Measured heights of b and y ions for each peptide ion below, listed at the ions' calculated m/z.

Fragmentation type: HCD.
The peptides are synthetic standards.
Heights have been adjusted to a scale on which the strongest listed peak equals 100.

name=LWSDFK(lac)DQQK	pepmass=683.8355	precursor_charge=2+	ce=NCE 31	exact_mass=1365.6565
(147.113 16) y1,
(275.171 7) y2,
(300.171 47) b2,
(387.203 6) b3,
(403.230 11) y3,
(433.224 2) y6++,
(482.724 1) b7++,
(502.230 5) b4,
(518.257 24) y4,
(627.293 2) y9++,
(649.298 1) b5,
(718.373 15) y5,
(865.441 20) y6,
(964.441 1) b7,
(980.468 14) y7,
(1067.500 100) y8,
(1253.580 6) y9

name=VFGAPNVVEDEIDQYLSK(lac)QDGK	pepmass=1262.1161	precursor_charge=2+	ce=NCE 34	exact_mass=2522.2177
(147.113 5) y1,
(204.134 20) y2,
(247.144 28) b2,
(304.166 79) b3,
(319.161 27) y3,
(375.203 9) b4,
(447.220 31) y4,
(586.298 16) b6,
(647.336 50) y5,
(685.367 10) b7,
(734.368 100) y6,
(847.452 44) y7,
(1010.515 40) y8,
(1138.574 20) y9,
(1253.601 46) y10,
(1366.685 18) y11,
(1495.728 13) y12,
(1610.754 15) y13,
(1739.797 26) y14,
(1838.865 15) y15

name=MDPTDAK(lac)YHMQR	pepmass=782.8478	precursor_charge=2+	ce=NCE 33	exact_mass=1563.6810
(175.119 15) y1,
(247.075 13) b2,
(303.178 15) y2,
(344.127 2) b3,
(434.218 27) y3,
(445.175 1) b4,
(467.732 5) y6++,
(503.250 14) y7++,
(560.202 1) b5,
(560.764 12) y8++,
(571.277 44) y4,
(611.288 18) y9++,
(631.239 6) b6,
(659.814 100) y10++,
(717.328 9) y11++,
(734.340 65) y5,
(831.355 3) b7,
(934.456 39) y6,
(994.419 2) b8,
(1005.493 49) y7,
(1120.520 52) y8,
(1131.478 3) b9,
(1221.568 36) y9,
(1262.518 1) b10,
(1318.621 34) y10,
(1433.648 4) y11

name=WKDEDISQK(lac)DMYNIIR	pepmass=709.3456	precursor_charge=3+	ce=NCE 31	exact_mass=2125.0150
(158.094 4) b2++,
(175.119 67) y1,
(288.203 25) y2,
(315.182 10) b2,
(394.185 2) b6++,
(401.287 14) y3,
(405.221 1) y6++,
(437.701 1) b7++,
(515.330 35) y4,
(559.251 2) b4,
(562.792 11) y8++,
(601.788 4) b9++,
(626.821 8) y9++,
(659.302 2) b10++,
(674.278 16) b5,
(678.393 57) y5,
(787.362 15) b6,
(809.434 49) y6,
(874.394 9) b7,
(906.428 1) y14++,
(924.461 100) y7,
(976.459 3) b15++,
(1002.453 9) b8,
(1124.577 32) y8,
(1202.569 3) b9,
(1252.635 2) y9,
(1317.596 5) b10,
(1339.667 3) y10,
(1448.636 3) b11

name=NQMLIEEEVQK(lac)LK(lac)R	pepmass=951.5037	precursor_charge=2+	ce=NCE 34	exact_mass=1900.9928
(175.119 100) y1,
(243.109 67) b2,
(374.149 41) b3,
(375.235 12) y2,
(487.233 10) b4,
(488.319 12) y3,
(688.435 6) y4,
(816.494 10) y5,
(915.562 11) y6,
(1044.605 12) y7,
(1173.647 18) y8,
(1302.690 34) y9,
(1415.774 31) y10,
(1528.858 15) y11,
(1659.899 6) y12

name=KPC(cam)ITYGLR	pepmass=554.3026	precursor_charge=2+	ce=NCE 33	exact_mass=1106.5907
(175.119 25) y1,
(226.155 10) b2,
(288.203 1) y2,
(345.224 3) y3,
(441.729 1) y7++,
(490.255 40) y8++,
(499.270 2) b4,
(508.288 6) y4,
(600.317 1) b5,
(609.336 13) y5,
(722.420 29) y6,
(820.402 3) b7,
(882.450 56) y7,
(933.486 2) b8,
(979.503 100) y8

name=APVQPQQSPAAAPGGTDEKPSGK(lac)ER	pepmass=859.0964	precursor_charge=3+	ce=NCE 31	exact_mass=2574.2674
(169.097 40) b2,
(175.119 23) y1,
(268.166 39) b3,
(304.162 4) y2,
(396.224 80) b4,
(437.243 7) y7++,
(493.277 1) b5,
(501.764 11) y8++,
(504.278 2) y3,
(559.278 4) y9++,
(561.299 1) y4,
(609.802 3) y10++,
(621.336 5) b6,
(638.312 6) y11++,
(648.331 11) y5,
(666.823 2) y12++,
(715.350 100) y13++,
(745.384 91) y6,
(749.394 11) b7,
(750.868 32) y14++,
(786.387 6) y15++,
(836.426 10) b8,
(870.432 44) y17++,
(873.479 18) y7,
(913.948 19) y18++,
(977.977 9) y19++,
(1002.521 20) y8,
(1004.516 13) b10,
(1042.006 3) y20++,
(1090.533 89) y21++,
(1117.548 9) y9,
(1146.590 18) b12,
(1154.562 3) y22++,
(1204.096 1) y23++,
(1218.596 4) y10,
(1275.618 2) y11,
(1332.639 11) y12,
(1429.692 65) y13,
(1500.729 12) y14,
(1573.760 4) b17,
(1739.856 6) y17,
(1826.888 3) y18

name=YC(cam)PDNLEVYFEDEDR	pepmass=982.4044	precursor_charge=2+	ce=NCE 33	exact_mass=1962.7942
(175.119 100) y1,
(290.146 7) y2,
(324.101 7) b2,
(419.188 13) y3,
(534.215 9) y4,
(810.326 8) y6,
(973.390 24) y7,
(1072.458 13) y8,
(1201.501 11) y9,
(1543.655 6) y12

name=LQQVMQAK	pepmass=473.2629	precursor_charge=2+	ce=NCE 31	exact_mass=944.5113
(147.113 27) y1,
(218.150 27) y2,
(242.150 77) b2,
(288.662 1) y5++,
(346.208 15) y3,
(370.208 19) b3,
(416.721 5) y7++,
(469.277 1) b4,
(477.249 60) y4,
(576.317 42) y5,
(600.317 1) b5,
(704.376 100) y6,
(832.435 10) y7

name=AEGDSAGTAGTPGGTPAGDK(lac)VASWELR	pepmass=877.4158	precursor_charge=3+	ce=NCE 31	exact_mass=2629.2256
(175.119 76) y1,
(209.126 5) y3++,
(258.108 10) b3,
(288.203 34) y2,
(417.246 19) y3,
(460.167 10) b5,
(531.205 19) b6,
(603.325 21) y4,
(616.817 11) y10++,
(652.336 6) y11++,
(689.274 14) b8,
(690.357 43) y5,
(700.862 49) y12++,
(751.386 1) y13++,
(760.311 15) b9,
(761.394 100) y6,
(856.934 28) y16++,
(860.462 64) y7,
(907.458 6) y17++,
(918.380 2) b11,
(970.945 13) b22++,
(971.487 3) y19++,
(1060.579 19) y8,
(1129.476 4) b14,
(1175.605 1) y9,
(1230.523 5) b15,
(1232.627 28) y10,
(1303.664 15) y11,
(1398.613 7) b17,
(1400.717 28) y12,
(1570.662 4) b19,
(1712.860 3) y16

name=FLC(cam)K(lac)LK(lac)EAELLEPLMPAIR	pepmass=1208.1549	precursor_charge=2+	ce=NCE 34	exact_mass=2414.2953
(175.119 38) y1,
(261.160 17) b2,
(288.203 8) y2,
(456.293 58) y4,
(587.333 15) y5,
(797.470 100) y7,
(926.513 31) y8,
(1039.597 30) y9,
(1152.681 31) y10,
(1281.724 28) y11,
(1352.761 32) y12,
(1481.803 31) y13,
(1681.919 21) y14,
(1795.003 17) y15

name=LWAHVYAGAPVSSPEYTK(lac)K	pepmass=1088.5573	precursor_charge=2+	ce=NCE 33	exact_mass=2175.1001
(147.113 9) y1,
(300.171 20) b2,
(347.229 57) y2,
(371.208 13) b3,
(448.277 42) y3,
(508.267 98) b4,
(607.335 77) b5,
(611.340 35) y4,
(668.343 11) y12++,
(740.383 7) y5,
(770.398 32) b6,
(837.435 100) y6,
(841.436 22) b7,
(898.457 13) b8,
(924.467 23) y7,
(969.494 44) b9,
(1011.499 31) y8,
(1207.620 75) y10,
(1278.658 8) y11,
(1335.679 37) y12,
(1406.716 24) y13,
(1569.780 32) y14,
(1668.848 9) y15

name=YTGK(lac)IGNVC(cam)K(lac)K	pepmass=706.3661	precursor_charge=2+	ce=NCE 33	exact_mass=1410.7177
(147.113 100) y1,
(265.118 36) b2,
(347.229 48) y2,
(522.256 49) b4,
(533.255 28) b9++,
(1065.503 56) b9

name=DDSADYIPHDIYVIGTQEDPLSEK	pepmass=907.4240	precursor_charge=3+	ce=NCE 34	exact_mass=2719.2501
(147.113 20) y1,
(231.061 21) b2,
(276.155 9) y2,
(318.093 12) b3,
(363.187 26) y3,
(389.130 4) b4,
(409.201 4) y7++,
(476.271 5) y4,
(504.157 10) b5,
(573.324 100) y5,
(667.221 8) b6,
(688.351 14) y6,
(817.394 18) y7,
(945.452 9) y8,
(1046.500 10) y9,
(1103.521 41) y10,
(1129.443 13) b10,
(1216.606 18) y11,
(1242.527 23) b11,
(1405.591 25) b12,
(1504.659 11) b13